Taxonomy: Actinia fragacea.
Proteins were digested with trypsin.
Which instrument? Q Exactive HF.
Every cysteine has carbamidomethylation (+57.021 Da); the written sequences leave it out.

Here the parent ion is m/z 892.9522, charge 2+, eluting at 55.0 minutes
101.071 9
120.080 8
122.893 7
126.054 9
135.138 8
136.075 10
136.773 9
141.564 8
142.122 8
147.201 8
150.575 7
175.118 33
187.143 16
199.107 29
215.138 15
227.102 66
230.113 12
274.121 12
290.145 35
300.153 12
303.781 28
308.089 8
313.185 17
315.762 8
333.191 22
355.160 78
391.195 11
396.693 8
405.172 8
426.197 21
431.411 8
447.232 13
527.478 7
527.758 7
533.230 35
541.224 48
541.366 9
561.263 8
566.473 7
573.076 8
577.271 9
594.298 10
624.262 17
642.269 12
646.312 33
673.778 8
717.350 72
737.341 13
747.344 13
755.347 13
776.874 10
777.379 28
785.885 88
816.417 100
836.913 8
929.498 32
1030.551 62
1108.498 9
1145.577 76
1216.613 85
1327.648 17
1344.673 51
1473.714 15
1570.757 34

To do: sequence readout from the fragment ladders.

The precursor m/z of 892.9522 at charge 2+ translates to a neutral mass of 1783.890 Da.

y series, read from the C-terminus, beginning at water plus a proton (19.018):
y1 175.118: +156.100 = R
y2 290.145: +115.027 = D
y3 405.172: +115.027 = D
y4 533.230: +128.058 = Q
y5 646.312: +113.082 = L/I
y6 717.350: +71.038 = A
y7 816.417: +99.067 = V
y8 929.498: +113.081 = L/I
y9 1030.551: +101.053 = T
y10 1145.577: +115.026 = D
y11 1216.613: +71.036 = A
y12 1344.673: +128.060 = Q
y13 1473.714: +129.041 = E
y14 1570.757: +97.043 = P
MH+ - last y ion: 214.14 = possibly L/I + T

The b-ion series, read from the N-terminus, with a start of 1.007 (one proton):
b2 215.138: +214.131 = possibly L/I + T
b? 755.347: +540.209 = a gap, not read here

That gives <214.131>PEQADTLVALQDDR; these steps do not settle the rest. Leu and Ile weigh the same, so both are written L.

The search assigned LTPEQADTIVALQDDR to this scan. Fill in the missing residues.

The gap of 214.131 is LT, calculated 214.132.
Whole peptide: calculated 1783.895 Da, measured 1783.890.

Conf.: secure, 99%
Labelled peaks: {"175.12": "y1 +R", "290.15": "y2 +D", "405.17": "y3 +D", "533.23": "y4 +Q", "646.31": "y5 +L", "717.35": "y6 +A", "816.42": "y7 +V", "929.50": "y8 +I", "1030.55": "y9 +T", "1145.58": "y10 +D", "1216.61": "y11 +A", "1344.67": "y12 +Q", "1473.71": "y13 +E", "1570.76": "y14 +P", "785.89": "y14²⁺", "215.14": "b2 +LT", "755.35": "b7", "1327.65": "y12-NH3", "776.87": "y14-H2O²⁺", "777.38": "y14-NH3²⁺", "737.34": "b7-H2O", "187.14": "a2", "199.11": "internal-TP", "227.10": "internal-PE", "313.19": "internal-ALQ", "355.16": "internal-PEQ", "426.20": "internal-PEQA", "541.22": "internal-PEQAD", "642.27": "internal-PEQADT", "101.07": "Imm-Q"}